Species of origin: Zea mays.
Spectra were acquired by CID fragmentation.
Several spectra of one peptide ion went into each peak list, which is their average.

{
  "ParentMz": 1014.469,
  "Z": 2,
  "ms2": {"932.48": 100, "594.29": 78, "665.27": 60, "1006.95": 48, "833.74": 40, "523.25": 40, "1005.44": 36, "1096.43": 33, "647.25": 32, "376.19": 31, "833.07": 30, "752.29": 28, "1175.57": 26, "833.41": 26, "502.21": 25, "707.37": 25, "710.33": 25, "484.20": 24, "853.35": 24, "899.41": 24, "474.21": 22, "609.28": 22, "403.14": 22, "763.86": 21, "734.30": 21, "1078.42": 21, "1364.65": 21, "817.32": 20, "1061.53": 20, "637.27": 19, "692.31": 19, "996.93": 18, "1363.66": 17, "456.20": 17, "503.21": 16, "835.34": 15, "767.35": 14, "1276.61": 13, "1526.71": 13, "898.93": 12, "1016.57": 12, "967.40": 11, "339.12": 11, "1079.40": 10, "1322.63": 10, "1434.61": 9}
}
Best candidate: ETGDVYSTNEPQIAFNSR, probability 99%
Share of listed intensity explained: 73%; Bonds covered: 12 of 17; Order not fixed by the main ion series: E1-T2, G3-D4, P11-Q12, N16-R18
Identified fragments: y3 +NSR 376.19; y4 +F 523.25; y5 +A 594.29; y6 +I 707.37; y8 +PQ 932.48; y9 +E 1061.53; y10 +N 1175.57; y11 +T 1276.61; y12 +S 1363.66; y13 +Y 1526.71; y13^2+ 763.86; y16^2+ +GDV 899.41; b4 403.14; b5 +V 502.21; b6 +Y 665.27; b7 +S 752.29; b8 +T 853.35; b9 +N 967.40; b10 +E 1096.43; b13 +PQI 1434.61; b5-18 484.20; b6-18 647.25; b7-18 734.30; b8-18 835.34; b10-18 1078.42; b10-17 1079.40; a5 474.21; a6 637.27; precursor-18^2+ 1005.44; b5 M+1 503.21; y12 M+1 1364.65